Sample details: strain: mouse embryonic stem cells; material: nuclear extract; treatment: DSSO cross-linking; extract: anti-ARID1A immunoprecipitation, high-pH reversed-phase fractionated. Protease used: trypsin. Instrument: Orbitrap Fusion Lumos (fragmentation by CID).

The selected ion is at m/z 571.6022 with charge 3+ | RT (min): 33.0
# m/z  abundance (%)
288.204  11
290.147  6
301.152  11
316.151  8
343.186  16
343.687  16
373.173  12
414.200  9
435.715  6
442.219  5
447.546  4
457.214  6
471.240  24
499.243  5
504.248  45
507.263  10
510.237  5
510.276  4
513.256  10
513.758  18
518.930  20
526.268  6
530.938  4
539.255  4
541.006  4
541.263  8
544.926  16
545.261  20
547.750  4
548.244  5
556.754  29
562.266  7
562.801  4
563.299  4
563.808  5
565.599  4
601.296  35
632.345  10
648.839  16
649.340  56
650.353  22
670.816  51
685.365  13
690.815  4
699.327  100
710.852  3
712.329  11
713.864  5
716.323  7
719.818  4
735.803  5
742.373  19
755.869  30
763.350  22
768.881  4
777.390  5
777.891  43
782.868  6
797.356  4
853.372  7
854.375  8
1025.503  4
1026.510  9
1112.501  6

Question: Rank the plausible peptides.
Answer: SDIGPARDANDPVDDR
Estimated probability: 99%
Could also be: none

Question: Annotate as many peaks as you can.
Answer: 290.147 -> y2; 301.152 -> y5^2+; 316.151 -> b3; 373.173 -> b4; 442.219 -> b9^2+; 457.214 -> int RDAN; 499.243 -> b10^2+; 504.248 -> y4; 541.263 -> b6; 547.750 -> b11-H2O^2+; 548.244 -> b11-NH3^2+; 556.754 -> b11^2+; 565.599 -> p-H2O^3+; 601.296 -> y5; 670.816 -> y12^2+; 690.815 -> y13-NH3^2+; 699.327 -> y13^2+; 712.329 -> b14^2+; 716.323 -> y6; 755.869 -> y14^2+; 1112.501 -> b11